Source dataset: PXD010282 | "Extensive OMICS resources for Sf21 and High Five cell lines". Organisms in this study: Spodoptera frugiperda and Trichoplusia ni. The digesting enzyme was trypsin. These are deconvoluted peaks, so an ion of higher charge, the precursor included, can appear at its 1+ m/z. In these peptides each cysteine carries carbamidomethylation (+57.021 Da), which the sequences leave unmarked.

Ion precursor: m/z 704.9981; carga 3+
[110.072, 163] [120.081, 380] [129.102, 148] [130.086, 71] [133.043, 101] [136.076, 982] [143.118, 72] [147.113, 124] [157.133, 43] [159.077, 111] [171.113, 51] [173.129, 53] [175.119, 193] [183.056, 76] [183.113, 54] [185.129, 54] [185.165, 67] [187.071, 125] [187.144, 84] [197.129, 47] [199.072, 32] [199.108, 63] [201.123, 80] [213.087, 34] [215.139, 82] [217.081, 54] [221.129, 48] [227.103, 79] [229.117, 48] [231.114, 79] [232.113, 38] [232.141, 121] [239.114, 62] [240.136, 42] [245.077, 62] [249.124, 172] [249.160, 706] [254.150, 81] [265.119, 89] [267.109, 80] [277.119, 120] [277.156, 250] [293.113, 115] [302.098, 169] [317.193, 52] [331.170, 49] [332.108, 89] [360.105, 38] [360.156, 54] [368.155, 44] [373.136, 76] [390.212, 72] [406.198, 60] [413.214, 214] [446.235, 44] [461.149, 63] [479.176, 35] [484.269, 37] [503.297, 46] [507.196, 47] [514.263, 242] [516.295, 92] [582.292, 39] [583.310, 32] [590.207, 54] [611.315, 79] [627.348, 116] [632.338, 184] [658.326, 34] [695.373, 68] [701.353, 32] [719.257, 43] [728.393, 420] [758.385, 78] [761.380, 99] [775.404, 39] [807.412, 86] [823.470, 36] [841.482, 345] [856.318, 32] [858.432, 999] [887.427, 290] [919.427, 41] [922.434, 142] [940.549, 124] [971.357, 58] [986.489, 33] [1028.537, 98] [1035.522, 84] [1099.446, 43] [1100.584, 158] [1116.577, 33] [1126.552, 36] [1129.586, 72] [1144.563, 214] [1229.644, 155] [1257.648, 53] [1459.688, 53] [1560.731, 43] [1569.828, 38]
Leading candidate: LYEFTDDECVITLTHEK (0.99)
Mods: only the fixed ones | Formula: C93H141N21O33S | Theoretical neutral mass: 2111.9721 Da | Error: +0.2 ppm | Intensity explained: 53% | Backbone bonds with an ion: 14 of 16 | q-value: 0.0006 | Neutral mass: 2111.972 Da
Identified fragments:
* 147.113 = y1
* 413.214 = y3
* 514.263 = y4
* 627.348 = y5
* 728.393 = y6
* 841.482 = y7
* 940.549 = y8
* 1100.584 = y9
* 1229.644 = y10
* 1459.688 = y12
* 1560.731 = y13
* 277.156 = b2
* 406.198 = b3
* 919.427 = b15 2+
* 129.102 = y1-H2O
* 130.086 = y1-NH3
* 249.124 = y4-NH3 2+
* 823.470 = y7-H2O
* 249.160 = a2
* 187.144 = int(IT-CO)
* 197.129 = int(IT-H2O)
* 199.072 = int(TD-H2O)
* 215.139 = int(IT)
* 217.081 = int(TD)
* 239.114 = int(TH)
* 245.077 = int(DE)
* 265.119 = int(YE-CO)
* 267.109 = int(HE)
* 277.119 = int(EF)
* 293.113 = int(YE)
* 332.108 = int(TDD)
* 360.105 = int(DDE)
* 368.155 = int(THE)
* 461.149 = int(TDDE)
* 479.176 = int(FTDD)
* 110.072 = imm. H
* 120.081 = imm. F
* 133.043 = imm. C(cam)
* 136.076 = imm. Y